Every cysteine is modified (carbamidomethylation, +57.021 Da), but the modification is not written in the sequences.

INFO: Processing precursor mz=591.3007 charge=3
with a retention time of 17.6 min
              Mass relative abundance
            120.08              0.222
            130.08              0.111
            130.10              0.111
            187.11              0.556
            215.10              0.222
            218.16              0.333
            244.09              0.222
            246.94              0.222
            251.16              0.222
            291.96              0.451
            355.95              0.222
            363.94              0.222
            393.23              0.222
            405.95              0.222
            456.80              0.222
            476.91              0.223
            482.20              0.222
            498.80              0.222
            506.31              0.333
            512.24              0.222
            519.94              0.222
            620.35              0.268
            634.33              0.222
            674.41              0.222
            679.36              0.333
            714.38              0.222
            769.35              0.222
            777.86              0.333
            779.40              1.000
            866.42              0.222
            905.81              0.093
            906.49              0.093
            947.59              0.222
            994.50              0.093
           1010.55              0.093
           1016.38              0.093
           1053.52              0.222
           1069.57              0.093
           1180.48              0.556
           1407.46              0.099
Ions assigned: 866.42 (y7+); 679.36 (y12++); 779.40 (y14++ +AE); 215.10 (b2+ +DV); 1053.52 (b10+); 777.86 (b14++); 130.08 (y1-NH3+); 769.35 (b14-NH3++); 187.11 (a2+); 120.08 (imm(F))
Leading candidate: DVAEAHLVAFEKEDAK (90%)
Precursor error: +0.8 ppm
Matched intensity: 35%
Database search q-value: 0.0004

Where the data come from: Cleaved with trypsin. Source instrument: TripleTOF 6600+.